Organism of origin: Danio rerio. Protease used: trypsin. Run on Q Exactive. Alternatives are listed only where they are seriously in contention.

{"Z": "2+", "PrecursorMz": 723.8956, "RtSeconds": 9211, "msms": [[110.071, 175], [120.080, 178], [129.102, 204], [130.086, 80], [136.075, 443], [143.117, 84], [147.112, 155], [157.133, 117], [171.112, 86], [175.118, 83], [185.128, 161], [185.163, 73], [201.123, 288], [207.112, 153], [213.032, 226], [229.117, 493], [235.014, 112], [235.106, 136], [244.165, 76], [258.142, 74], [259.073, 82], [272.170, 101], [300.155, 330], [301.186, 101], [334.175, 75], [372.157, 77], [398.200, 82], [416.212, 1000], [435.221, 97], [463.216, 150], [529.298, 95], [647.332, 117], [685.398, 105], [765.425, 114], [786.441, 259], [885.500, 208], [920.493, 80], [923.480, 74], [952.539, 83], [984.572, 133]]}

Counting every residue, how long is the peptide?
Number of residues: 14.

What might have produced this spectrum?
VEAYVVTGVIPGDK, probability 0.99

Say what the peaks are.
y1-H2O: 129.102
y1-NH3: 130.086
imm. Y: 136.075
y1: 147.112
a2: 201.123
internal-AY-CO: 207.112
b2: 229.117
internal-AY: 235.106
internal-VTG: 258.142
b3: 300.155
internal-AYV: 334.175
y4-H2O: 398.200
y4: 416.212
a4: 435.221
b4: 463.216
y5: 529.298
y8: 786.441
y9: 885.500
y10: 984.572

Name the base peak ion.
That peak, m/z 416.212, is y4: the last 4 residues (PGDK), charge 1+.

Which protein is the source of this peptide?
Si:ch211-133n4.4 (si:ch211-133n4.4, Q08BC3), residues 181 to 194.

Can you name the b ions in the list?
b2, b3 and b4.